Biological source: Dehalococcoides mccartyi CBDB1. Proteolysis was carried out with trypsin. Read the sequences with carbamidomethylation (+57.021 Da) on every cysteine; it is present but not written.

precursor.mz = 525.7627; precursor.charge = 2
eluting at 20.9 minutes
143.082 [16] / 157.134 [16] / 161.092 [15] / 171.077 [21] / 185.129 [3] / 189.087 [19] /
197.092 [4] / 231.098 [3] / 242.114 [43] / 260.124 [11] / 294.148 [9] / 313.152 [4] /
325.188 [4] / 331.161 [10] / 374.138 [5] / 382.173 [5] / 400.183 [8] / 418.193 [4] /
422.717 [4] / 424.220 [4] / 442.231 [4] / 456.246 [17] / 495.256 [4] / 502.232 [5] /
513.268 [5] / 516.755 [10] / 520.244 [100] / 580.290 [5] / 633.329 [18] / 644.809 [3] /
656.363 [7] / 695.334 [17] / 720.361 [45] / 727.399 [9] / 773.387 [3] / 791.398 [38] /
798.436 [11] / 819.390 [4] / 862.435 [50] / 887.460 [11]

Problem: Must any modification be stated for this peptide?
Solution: The answer is yes: oxidation on M9.

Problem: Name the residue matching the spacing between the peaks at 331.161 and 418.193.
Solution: The gap comes to 87.032. The residue that fits is serine (S), residue mass 87.032.

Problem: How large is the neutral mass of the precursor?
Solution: The m/z less the proton mass (1.00728), all multiplied by 2, is 1049.511 Da.

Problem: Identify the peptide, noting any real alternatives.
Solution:
- STAASIPEM(ox)K (secure, 99%)

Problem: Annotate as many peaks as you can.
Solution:
143.082	internal AA
161.092	a2
171.077	b2-18
189.087	b2
242.114	b3-18
260.124	b3
294.148	y2
313.152	b4-18
331.161	b4
374.138	internal PEM(ox)
400.183	b5-18
418.193	b5
422.717	y8-18(2+)
456.246	y4-64
502.232	y4-18
513.268	b6-18
516.755	parent-18(2+)
520.244	y4
633.329	y5
656.363	y6-64
720.361	y6
727.399	y7-64
773.387	y7-18
791.398	y7
798.436	y8-64
862.435	y8

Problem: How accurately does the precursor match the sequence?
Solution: m/z calculated: 525.7604. Resulting error: +4.3 ppm.

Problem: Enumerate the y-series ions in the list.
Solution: y2, y4, y5, y6, y7 and y8.